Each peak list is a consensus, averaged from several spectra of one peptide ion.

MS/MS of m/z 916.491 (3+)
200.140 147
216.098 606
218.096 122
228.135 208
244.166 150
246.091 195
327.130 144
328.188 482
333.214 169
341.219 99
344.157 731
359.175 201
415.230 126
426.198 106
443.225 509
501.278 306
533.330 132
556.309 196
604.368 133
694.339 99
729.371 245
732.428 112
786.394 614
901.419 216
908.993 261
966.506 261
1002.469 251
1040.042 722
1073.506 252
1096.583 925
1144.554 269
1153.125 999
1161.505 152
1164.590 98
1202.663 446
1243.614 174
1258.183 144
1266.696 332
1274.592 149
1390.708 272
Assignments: int QV-CO at 200.140, b2 at 216.098, int QV at 228.135, b3-NH3 at 327.130, y3 at 333.214, int QVI at 341.219, b3 at 344.157, a4 at 415.230, b4-NH3 at 426.198, b4 at 443.225, y5 at 533.330, b5 at 556.309, y6 at 604.368, y7 at 732.428, y17^2+ at 908.993, y18^2+ at 966.506, y19^2+ at 1040.042, y20^2+ at 1096.583, y21^2+ at 1153.125, y22^2+ at 1202.663, y23-NH3^2+ at 1258.183, y23^2+ at 1266.696
Suggested sequence: SQQVIIFDTTLRDGEQALQASLSVK
Confidence in the match: probable, 90%
Runners-up: none
Modified residues: none
Matched intensity: 64%
Source protein: 2-isopropylmalate synthase (leuA, P09151)
Residues: 2-26
Organism: Escherichia coli
Residues whose order the peaks leave open: S1-Q2, T9-L18, S21-L22, S23-K25

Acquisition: Biological source: Escherichia coli. The technique used to fragment the peptides was HCD.